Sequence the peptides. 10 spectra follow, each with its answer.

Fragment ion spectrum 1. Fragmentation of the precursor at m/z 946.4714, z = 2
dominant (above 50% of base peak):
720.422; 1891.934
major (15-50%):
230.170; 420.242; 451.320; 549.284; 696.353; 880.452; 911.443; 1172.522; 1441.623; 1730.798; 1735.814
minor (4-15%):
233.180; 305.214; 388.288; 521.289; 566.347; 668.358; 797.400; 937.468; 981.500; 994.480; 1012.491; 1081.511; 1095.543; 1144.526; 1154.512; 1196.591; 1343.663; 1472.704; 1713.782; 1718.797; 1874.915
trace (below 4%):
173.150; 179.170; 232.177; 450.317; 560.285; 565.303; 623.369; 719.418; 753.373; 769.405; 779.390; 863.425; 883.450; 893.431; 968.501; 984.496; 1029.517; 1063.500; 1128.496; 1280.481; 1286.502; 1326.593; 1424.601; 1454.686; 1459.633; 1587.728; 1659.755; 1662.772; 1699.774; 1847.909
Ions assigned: 305.214 is intact tag, 420.242 is b1, 451.320 is y1, 521.289 is a2, 549.284 is b2, 566.347 is y2, 623.369 is y3, 668.358 is a3, 696.353 is b3, 720.422 is y4, 769.405 is a4, 779.390 is b4-H2O, 797.400 is b4, 863.425 is y5-NH3, 880.452 is y5, 883.450 is a5, 893.431 is b5-H2O, 911.443 is b5, 937.468 is precursor-H2O++, 981.500 is y6, 984.496 is a6, 994.480 is b6-H2O, 1012.491 is b6, 1095.543 is y7, 1144.526 is a7, 1154.512 is b7-H2O, 1172.522 is b7, 1196.591 is y8, 1326.593 is b9, 1343.663 is y9, 1424.601 is b10-NH3, 1441.623 is b10, 1454.686 is y10-H2O, 1472.704 is y10, 1891.934 is precursor
Best candidate: [TMTpro]-DEFTNTC[Carbamidomethyl]PGDK[TMTpro]
Certainty: secure
Protein: Chloride intracellular channel protein 4 (LOC103066877, A0A9F2WKT5)

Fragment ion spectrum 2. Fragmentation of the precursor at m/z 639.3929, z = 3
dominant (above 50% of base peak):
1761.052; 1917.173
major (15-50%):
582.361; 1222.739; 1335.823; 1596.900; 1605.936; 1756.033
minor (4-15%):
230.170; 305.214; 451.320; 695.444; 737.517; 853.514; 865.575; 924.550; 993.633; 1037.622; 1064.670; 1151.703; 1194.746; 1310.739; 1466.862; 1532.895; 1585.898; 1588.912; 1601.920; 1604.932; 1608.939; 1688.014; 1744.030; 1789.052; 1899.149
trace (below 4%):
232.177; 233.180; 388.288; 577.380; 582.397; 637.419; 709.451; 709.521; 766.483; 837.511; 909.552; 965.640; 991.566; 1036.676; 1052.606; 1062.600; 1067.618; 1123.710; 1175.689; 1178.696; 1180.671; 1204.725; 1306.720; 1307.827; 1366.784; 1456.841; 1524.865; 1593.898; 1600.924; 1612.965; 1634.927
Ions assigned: 305.214 is intact tag, 451.320 is y1, 637.419 is y3, 709.521 is a1, 737.517 is b1, 991.566 is y6-NH3, 1037.622 is b4, 1366.784 is b7
Best candidate: [TMTpro]-K[TMTpro]GNEIESVK[TMTpro]
Certainty: probable
Protein: cAMP-dependent protein kinase (PRKACB, A0A9F2KTR9)

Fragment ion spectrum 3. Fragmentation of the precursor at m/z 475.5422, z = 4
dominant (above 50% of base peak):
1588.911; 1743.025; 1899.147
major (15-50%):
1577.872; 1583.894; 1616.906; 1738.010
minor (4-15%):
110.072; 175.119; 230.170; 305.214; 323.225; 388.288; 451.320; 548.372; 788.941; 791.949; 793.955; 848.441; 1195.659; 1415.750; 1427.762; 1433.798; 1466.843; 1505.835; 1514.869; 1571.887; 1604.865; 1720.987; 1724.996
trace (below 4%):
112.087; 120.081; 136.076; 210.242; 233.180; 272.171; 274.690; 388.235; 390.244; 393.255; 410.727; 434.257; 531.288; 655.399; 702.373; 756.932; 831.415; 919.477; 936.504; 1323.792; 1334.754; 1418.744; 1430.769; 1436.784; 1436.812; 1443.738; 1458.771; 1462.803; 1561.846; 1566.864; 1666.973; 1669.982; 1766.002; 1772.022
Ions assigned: 112.087 is imm. R-NH3, 274.690 is y2++, 305.214 is intact tag, 434.257 is b1, 451.320 is y1, 548.372 is y2, 655.399 is y6++, 702.373 is b3-NH3, 831.415 is b4-NH3, 848.441 is b4, 919.477 is b5, 1334.754 is b6-NH3, 1899.147 is precursor
Best candidate: [TMTpro]-EREEAK[TMTpro]PK[TMTpro]
Certainty: probable
Protein: 28S rRNA (uridine-N(3))-methyltransferase (SPOUT1, A0A9F5MVA6)

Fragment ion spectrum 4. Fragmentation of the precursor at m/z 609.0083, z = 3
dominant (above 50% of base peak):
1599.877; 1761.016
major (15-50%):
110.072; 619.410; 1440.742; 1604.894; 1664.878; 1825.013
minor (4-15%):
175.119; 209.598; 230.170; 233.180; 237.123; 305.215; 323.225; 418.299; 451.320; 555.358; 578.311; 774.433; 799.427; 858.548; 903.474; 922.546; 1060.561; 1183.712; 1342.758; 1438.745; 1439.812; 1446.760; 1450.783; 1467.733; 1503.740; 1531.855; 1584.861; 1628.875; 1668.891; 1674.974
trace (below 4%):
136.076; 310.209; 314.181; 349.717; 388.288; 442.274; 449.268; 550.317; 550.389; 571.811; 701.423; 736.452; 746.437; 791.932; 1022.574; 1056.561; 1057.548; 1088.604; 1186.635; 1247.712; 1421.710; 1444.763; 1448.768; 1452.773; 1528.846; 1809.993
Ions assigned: 305.215 is intact tag, 310.209 is y3++, 449.268 is b2, 451.320 is y1, 550.317 is a3, 578.311 is b3, 619.410 is y3, 746.437 is a5, 774.433 is b5, 858.548 is y5-CH4SO, 903.474 is b6, 922.546 is y5, 1183.712 is y8-CH4SO, 1247.712 is y8, 1446.760 is y10-NH3, 1825.013 is precursor
Best candidate: [TMTpro]-GSEPVEM[Oxidation]RPAK[TMTpro]
Certainty: probable
Protein: Ras-interacting protein 1 (RASIP1, A0A9F5IQJ7)

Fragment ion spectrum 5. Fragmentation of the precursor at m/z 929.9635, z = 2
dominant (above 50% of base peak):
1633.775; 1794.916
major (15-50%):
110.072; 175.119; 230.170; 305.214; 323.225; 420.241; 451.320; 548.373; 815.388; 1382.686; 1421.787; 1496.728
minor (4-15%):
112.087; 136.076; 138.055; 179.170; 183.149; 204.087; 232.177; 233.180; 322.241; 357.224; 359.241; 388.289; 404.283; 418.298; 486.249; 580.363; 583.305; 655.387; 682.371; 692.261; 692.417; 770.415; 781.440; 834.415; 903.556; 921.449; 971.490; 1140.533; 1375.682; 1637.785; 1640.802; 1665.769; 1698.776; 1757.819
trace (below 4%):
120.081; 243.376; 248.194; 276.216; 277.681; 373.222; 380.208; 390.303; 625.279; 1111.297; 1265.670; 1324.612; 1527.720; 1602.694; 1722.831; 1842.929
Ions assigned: 112.087 is imm. R-NH3, 136.076 is imm. Y, 175.119 is y1, 305.214 is intact tag, 359.241 is y3, 420.241 is b1, 583.305 is b2, 655.387 is y6-CH4SO, 682.371 is b3, 770.415 is y7-CH4SO, 781.440 is b4, 834.415 is y7, 921.449 is precursor-NH3++, 1140.533 is b7, 1375.682 is y12-CH4SO
Best candidate: [TMTpro]-DYVVEDDVNM[Oxidation]AIR
Certainty: probable
Protein: DNA replication licensing factor MCM2 (MCM2, A0A9F2R5G1)

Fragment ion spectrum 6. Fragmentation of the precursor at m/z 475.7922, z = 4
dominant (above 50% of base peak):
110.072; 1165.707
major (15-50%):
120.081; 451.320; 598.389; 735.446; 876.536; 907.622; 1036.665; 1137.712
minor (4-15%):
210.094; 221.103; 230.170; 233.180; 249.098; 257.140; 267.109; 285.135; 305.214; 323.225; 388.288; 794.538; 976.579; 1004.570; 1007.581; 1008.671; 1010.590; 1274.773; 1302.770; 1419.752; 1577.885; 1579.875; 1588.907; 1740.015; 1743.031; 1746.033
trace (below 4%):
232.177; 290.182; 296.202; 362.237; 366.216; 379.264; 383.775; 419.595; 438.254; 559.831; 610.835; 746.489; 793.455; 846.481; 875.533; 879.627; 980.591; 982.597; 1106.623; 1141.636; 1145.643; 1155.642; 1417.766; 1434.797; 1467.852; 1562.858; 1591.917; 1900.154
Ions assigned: 110.072 is imm. H, 120.081 is imm. F, 249.098 is internal EH-H2O, 257.140 is internal HF-CO, 267.109 is internal EH, 285.135 is internal HF, 305.214 is intact tag, 362.237 is b1, 451.320 is y1, 598.389 is y2, 735.446 is y3, 794.538 is b2, 846.481 is y4-H2O, 879.627 is a3, 907.622 is b3, 1008.671 is a4, 1036.665 is b4, 1106.623 is y6, 1137.712 is a5, 1165.707 is b5, 1274.773 is a6, 1302.770 is b6, 1900.154 is precursor
Best candidate: [TMTpro]-GK[TMTpro]LEEHFK[TMTpro]
Certainty: secure
Protein: Importin-5 (IPO5, A0A9F2QA88)

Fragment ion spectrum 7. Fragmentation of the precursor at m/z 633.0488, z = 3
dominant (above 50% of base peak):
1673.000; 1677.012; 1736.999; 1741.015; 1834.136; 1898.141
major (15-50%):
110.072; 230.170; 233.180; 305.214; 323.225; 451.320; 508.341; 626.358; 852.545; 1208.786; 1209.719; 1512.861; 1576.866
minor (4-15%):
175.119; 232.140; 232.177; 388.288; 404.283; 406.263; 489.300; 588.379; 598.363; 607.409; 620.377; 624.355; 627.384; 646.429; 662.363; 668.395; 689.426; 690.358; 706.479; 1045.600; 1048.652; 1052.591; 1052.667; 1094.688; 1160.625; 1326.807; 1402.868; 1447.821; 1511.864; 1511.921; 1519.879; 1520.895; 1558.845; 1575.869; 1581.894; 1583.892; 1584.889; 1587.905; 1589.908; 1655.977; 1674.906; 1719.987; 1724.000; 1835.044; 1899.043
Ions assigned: 110.072 is imm. H, 305.214 is intact tag, 451.320 is y1, 588.379 is y2, 689.426 is y3, 852.545 is b2, 1045.600 is y6, 1160.625 is y7
Best candidate: [TMTpro]-K[TMTpro]DLQDTHK[TMTpro]
Certainty: probable
Protein: Nebulette isoform X1 (NEBL, A0A9F2NVJ8)

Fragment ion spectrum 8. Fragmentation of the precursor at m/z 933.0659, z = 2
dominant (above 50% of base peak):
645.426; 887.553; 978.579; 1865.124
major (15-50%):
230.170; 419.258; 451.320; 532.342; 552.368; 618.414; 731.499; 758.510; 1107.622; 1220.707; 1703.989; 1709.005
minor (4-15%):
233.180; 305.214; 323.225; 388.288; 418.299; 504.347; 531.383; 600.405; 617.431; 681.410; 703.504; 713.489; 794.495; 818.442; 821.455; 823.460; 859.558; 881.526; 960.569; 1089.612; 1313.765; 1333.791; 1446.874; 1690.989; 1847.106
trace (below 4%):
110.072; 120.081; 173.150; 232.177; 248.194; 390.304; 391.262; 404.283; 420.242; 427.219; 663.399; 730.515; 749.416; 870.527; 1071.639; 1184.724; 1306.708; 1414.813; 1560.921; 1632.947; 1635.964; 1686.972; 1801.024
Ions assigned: 305.214 is intact tag, 391.262 is a1, 419.258 is b1, 427.219 is internal LEPS, 451.320 is y1, 504.347 is a2, 532.342 is b2, 552.368 is y2, 617.431 is a3, 645.426 is b3, 663.399 is y3-H2O, 681.410 is y3, 730.515 is a4, 758.510 is b4, 794.495 is y4, 859.558 is a5, 870.527 is b5-NH3, 881.526 is y5, 887.553 is b5, 960.569 is y6-H2O, 978.579 is y6, 1071.639 is b7, 1089.612 is y7-H2O, 1107.622 is y7, 1184.724 is b8, 1220.707 is y8, 1313.765 is b9, 1333.791 is y9, 1414.813 is b10, 1446.874 is y10, 1865.124 is precursor
Best candidate: [TMTpro]-NLLLEPSLETK[TMTpro]
Certainty: secure
Protein: Vacuolar protein sorting-associated protein 37A (VPS37A, A0A9F2MZH0)

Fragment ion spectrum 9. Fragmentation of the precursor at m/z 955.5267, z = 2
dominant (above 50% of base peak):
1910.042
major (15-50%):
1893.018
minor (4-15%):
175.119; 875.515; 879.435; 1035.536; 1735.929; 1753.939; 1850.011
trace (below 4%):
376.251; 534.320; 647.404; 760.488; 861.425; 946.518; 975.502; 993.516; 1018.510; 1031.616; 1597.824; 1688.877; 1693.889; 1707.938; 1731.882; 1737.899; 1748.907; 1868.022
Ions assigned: 175.119 is y1, 376.251 is b1, 534.320 is b3, 647.404 is b4, 760.488 is b5, 861.425 is y7-H2O, 875.515 is b6, 879.435 is y7, 946.518 is precursor-H2O++, 1018.510 is y8-NH3, 1031.616 is b7, 1035.536 is y8, 1707.938 is a13, 1735.929 is b13, 1910.042 is precursor
Best candidate: [TMTpro]-ASALIDRPAPYFER
Certainty: secure

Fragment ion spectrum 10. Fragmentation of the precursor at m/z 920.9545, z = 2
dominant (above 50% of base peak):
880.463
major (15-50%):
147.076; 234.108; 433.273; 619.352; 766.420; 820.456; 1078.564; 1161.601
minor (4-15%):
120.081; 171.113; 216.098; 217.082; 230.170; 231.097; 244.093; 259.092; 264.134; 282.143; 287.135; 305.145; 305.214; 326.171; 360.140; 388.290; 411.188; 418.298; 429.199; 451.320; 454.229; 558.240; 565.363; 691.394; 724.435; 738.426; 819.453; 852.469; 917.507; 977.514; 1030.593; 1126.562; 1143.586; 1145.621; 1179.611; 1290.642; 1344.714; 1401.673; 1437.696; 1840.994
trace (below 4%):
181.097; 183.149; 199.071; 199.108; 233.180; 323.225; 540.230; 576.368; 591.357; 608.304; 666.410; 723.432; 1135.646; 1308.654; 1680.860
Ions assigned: 120.081 is imm. F, 147.076 is y1, 171.113 is internal VA, 181.097 is internal PT-H2O, 199.108 is internal PT, 216.098 is y2-H2O, 217.082 is y2-NH3, 231.097 is internal TE, 234.108 is y2, 259.092 is internal EE, 287.135 is y3-H2O, 305.145 is y3, 305.214 is intact tag, 360.140 is internal TEE, 429.199 is internal PTTE, 433.273 is b1, 558.240 is internal PTTEE, 591.357 is a2, 619.352 is b2, 738.426 is a3, 766.420 is b3, 852.469 is a4, 880.463 is b4, 977.514 is b5, 1078.564 is b6, 1161.601 is b7-H2O, 1179.611 is b7, 1290.642 is b8-H2O, 1308.654 is b8, 1437.696 is b9
Best candidate: [TMTpro]-QWFNPTTEEVASQ
Certainty: secure
Protein: Apolipoprotein E (APOE, A0A9F3VZV2)

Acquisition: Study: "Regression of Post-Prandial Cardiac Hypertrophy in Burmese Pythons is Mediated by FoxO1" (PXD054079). Organism(s): Python bivittatus. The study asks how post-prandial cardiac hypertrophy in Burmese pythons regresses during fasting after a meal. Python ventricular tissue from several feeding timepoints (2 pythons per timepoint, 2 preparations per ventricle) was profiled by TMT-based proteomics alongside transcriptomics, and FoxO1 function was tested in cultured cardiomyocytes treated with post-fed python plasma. Protease for the digest: trypsin. Instrument used: Q Exactive HF-X. Peaks come from MaxQuant's processed lists, in which most multiply charged fragments are given as 1+.